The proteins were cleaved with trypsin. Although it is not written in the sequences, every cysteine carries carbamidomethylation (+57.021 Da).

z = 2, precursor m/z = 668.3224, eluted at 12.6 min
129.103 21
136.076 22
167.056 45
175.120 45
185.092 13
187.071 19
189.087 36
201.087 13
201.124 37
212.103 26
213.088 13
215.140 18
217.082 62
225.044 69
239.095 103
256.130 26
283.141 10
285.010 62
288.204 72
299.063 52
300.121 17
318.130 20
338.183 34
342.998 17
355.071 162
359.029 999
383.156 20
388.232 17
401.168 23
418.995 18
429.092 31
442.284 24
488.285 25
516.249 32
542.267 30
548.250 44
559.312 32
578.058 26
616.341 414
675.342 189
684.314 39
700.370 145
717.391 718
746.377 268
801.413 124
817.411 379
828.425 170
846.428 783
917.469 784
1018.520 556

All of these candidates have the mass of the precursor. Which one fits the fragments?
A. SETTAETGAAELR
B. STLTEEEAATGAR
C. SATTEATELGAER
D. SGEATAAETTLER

Candidate A, SETTAETGAAELR.

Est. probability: 99%
Peak annotations: 175.120 y1, 288.204 y2, 488.285 y4, 559.312 y5, 616.341 y6, 717.391 y7, 846.428 y8, 917.469 y9, 1018.520 y10, 217.082 b2, 318.130 b3, 700.370 y7-NH3, 828.425 y8-H2O, 300.121 b3-H2O, 401.168 b4-H2O, 189.087 a2, 201.087 internal-AE